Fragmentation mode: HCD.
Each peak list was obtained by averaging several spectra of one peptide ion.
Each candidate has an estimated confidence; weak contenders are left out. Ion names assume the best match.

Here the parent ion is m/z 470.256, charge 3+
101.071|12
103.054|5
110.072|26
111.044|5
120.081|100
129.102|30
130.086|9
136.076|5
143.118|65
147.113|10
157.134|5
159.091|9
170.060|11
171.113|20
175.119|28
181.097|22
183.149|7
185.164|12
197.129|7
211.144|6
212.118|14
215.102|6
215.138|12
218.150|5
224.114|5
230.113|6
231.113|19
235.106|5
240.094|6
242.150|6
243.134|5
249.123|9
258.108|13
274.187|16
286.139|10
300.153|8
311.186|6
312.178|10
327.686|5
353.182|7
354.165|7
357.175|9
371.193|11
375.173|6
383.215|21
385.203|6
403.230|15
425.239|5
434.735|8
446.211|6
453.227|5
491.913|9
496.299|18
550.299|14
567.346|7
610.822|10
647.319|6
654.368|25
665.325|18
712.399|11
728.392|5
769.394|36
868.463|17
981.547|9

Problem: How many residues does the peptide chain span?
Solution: 13 amino acid residues.

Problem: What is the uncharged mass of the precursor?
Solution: The m/z less the proton mass (1.00728), all multiplied by 3, is 1407.746 Da.

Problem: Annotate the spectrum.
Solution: 175.119 is y1; 312.178 is y2; 383.215 is y3; 496.299 is y4; 654.368 is y6; 327.686 is y6++; 769.394 is y7; 385.203 is y7++; 868.463 is y8; 434.735 is y8++; 981.547 is y9; 171.113 is b2; 610.822 is y11-H2O++; 143.118 is a2; 353.182 is QEL-H2O internal; 357.175 is VQE internal; 371.193 is QEL internal; 101.071 is Q immonium; 110.072 is H immonium

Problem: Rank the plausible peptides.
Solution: AVQELVDSALAHR
Certainty: 99%